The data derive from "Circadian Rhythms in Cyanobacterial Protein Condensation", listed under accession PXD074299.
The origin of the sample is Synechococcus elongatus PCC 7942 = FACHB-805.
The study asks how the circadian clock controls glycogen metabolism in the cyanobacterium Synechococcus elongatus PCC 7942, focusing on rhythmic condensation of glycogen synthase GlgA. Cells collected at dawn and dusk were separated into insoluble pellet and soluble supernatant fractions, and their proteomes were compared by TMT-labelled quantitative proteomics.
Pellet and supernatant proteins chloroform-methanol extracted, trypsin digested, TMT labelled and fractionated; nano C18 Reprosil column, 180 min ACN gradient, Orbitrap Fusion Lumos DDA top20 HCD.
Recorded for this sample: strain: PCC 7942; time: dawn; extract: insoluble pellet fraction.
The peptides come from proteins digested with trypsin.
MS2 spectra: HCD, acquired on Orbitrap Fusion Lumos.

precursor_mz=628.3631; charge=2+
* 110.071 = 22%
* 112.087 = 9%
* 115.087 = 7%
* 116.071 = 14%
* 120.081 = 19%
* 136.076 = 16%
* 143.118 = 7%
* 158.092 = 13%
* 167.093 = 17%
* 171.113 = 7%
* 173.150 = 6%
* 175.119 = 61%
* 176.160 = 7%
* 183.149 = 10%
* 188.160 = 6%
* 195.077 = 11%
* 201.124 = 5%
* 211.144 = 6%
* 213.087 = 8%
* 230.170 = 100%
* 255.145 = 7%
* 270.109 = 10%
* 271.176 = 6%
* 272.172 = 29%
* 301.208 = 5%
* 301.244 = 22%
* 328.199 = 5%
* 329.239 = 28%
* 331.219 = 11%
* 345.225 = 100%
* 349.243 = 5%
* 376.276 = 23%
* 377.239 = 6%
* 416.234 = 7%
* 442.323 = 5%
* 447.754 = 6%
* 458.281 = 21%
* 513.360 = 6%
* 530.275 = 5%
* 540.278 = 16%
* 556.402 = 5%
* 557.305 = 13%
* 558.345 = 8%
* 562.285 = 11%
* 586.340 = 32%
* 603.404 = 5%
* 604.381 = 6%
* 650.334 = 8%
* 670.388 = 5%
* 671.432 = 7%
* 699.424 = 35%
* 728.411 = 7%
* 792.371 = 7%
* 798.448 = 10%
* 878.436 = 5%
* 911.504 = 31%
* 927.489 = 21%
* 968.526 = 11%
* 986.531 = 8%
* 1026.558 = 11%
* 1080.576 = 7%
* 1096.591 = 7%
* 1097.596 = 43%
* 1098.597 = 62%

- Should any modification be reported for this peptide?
  Yes. What should be reported: a TMT 6/10/11-plex tag on the N-terminus.

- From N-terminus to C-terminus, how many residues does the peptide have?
  Residue count: 9.

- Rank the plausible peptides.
  [+229.1629]-VEQLPDGLR
Conf.: near certain, 99%

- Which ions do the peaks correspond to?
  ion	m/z
y1	175.119
y3	345.225
y5	557.305
y6	670.388
y7	798.448
y8	927.489
b1	329.239
b2	458.281
b3	586.340
b4	699.424
b6	911.504
b7	968.526
y1-NH3	158.092
y2-NH3	271.176
y3-NH3	328.199
y5-NH3	540.278
a1	301.244
a3	558.345
a4	671.432
internal-GL-CO	143.118
internal-GL	171.113
internal-LP-CO	183.149
internal-LP	211.144
internal-PD	213.087
internal-PDG	270.109
imm R-NH3	112.087
tag ion	230.170

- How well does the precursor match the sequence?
  That is an error of -1.5 ppm, since the calculated m/z is 628.3640.

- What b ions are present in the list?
  b1, b2, b3, b4, b6 and b7.

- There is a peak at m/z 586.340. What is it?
  The ion observed at m/z 586.340 is b3. It represents the first 3 residues (VEQ), charge 1+.

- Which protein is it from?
  Rieske domain-containing protein (Synpcc7942_2035, Q31LK4), residues 182 to 190 (not unique: other genes encoding it, 1).